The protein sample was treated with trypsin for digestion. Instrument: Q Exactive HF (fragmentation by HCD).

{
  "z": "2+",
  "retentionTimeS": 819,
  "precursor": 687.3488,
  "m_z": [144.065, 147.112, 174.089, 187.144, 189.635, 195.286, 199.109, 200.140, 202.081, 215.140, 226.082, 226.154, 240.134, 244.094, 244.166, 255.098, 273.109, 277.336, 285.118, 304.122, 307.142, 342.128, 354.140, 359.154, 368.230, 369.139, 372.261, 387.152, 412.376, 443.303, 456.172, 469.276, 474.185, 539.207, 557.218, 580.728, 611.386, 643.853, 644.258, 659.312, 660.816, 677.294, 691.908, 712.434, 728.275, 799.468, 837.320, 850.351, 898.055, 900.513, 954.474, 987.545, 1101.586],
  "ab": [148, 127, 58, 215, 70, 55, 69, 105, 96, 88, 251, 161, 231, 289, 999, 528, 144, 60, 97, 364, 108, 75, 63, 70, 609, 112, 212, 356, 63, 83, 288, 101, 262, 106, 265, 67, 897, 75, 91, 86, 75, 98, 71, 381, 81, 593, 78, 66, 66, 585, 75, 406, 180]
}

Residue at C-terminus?
K, lysine.

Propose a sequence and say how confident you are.
[Acetyl]-TENSTSTPAAKPK [99%]

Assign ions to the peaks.
144.065: b1
147.112: y1
174.089: int(NS-CO)
199.109: int(TP)
200.140: int(AK)
202.081: int(NS)
226.082: int(EN-H2O)
226.154: y2-H2O
240.134: int(PAA)
244.094: int(EN)
244.166: y2
255.098: b2-H2O
273.109: b2
359.154: a3
368.230: int(PAAK)
369.139: b3-H2O
372.261: y3
387.152: b3
443.303: y4
456.172: b4-H2O
474.185: b4
557.218: b5-H2O
611.386: y6
644.258: b6-H2O
712.434: y7
799.468: y8
900.513: y9
987.545: y10
1101.586: y11

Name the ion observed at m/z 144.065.
m/z 144.065 represents b1, namely the first residue (T), charge 1+.

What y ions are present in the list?
y1, y2, y3, y4, y6, y7, y8, y9, y10 and y11.

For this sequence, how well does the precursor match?
By calculation the m/z is 687.3490, which means an error of -0.3 ppm.

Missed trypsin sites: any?
No site was missed.